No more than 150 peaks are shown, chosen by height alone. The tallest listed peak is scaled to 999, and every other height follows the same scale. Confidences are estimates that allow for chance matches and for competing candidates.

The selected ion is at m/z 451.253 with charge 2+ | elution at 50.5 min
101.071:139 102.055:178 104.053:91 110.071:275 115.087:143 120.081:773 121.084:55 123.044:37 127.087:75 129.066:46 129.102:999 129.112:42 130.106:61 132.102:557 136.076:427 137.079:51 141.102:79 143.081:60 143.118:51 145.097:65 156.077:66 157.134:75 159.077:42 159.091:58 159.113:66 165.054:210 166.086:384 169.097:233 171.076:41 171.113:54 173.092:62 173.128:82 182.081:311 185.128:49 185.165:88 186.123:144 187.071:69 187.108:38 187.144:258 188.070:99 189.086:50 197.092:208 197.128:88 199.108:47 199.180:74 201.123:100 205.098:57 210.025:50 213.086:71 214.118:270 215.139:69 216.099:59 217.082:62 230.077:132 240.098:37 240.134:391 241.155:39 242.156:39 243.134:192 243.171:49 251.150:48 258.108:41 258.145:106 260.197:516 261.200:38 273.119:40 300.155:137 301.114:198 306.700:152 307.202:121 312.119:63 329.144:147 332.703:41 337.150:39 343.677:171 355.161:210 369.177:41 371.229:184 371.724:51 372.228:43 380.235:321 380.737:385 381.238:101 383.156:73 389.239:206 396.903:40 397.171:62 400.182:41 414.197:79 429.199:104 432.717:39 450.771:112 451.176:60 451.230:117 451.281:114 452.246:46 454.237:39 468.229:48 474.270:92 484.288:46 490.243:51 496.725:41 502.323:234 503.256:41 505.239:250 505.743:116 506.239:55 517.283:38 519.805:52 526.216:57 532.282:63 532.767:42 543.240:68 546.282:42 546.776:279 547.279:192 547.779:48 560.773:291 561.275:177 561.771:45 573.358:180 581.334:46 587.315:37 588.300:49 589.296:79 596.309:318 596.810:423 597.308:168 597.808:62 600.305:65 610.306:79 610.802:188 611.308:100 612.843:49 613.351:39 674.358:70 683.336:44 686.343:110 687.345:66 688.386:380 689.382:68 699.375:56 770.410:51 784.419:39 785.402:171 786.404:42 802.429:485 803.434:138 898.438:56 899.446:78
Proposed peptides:
1. VNDALEKL, probability 99%
PTMs: none | Formula: C39H68N10O14 | Calculated mass: 900.4916 Da | Explained intensity: 26% | Bond coverage: 7 of 7 | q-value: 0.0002 | Protein match: RNA-splicing ligase RtcB homolog (RTCB, Q9Y3I0) | Protein positions: 38-45 | Precursor neutral mass: 900.491 Da | Stretches of unproven order: none
Fragment assignments: 132.102 is y1, 260.197 is y2, 389.239 is y3, 502.323 is y4, 573.358 is y5, 688.386 is y6, 802.429 is y7, 214.118 is b2, 329.144 is b3, 400.182 is b4, 770.410 is b7, 243.171 is y2-NH3, 371.229 is y3-H2O, 784.419 is y7-H2O, 785.402 is y7-NH3, 197.092 is b2-NH3, 312.119 is b3-NH3, 383.156 is b4-NH3, 186.123 is a2, 300.155 is DAL internal, 301.114 is NDA internal, 414.197 is NDAL internal, 429.199 is DALE internal, 102.055 is Imm-E, 261.200 is y2 iso1, 786.404 is y7-NH3 iso1, 803.434 is y7 iso1

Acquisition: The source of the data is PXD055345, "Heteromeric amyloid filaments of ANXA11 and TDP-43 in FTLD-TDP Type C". Taxon: Homo sapiens. Recorded for this sample: material: prefrontal cortex, sarkosyl-insoluble filament extract; clinical group: FTLD-TDP type C; extract: sarkosyl-insoluble, chymotrypsin digest; fraction: 1. The digestion used chymotrypsin. Run on Q Exactive Plus, fragmented with HCD.